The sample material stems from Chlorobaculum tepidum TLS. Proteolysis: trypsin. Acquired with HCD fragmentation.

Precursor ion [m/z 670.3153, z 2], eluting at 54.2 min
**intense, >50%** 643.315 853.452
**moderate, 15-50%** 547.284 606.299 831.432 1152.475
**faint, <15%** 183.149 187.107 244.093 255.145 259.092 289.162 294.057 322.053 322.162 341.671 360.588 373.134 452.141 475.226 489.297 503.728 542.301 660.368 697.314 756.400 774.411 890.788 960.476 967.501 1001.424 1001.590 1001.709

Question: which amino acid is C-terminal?
It is arginine (R).

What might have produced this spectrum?
GGEENPLPAGEGGR (0.99)

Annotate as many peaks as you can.
m/z 289.162: y3
m/z 475.226: y5
m/z 643.315: y7
m/z 322.162: y7++
m/z 756.400: y8
m/z 853.452: y9
m/z 967.501: y10
m/z 244.093: b3
m/z 373.134: b4
m/z 697.314: b7
m/z 259.092: int. EE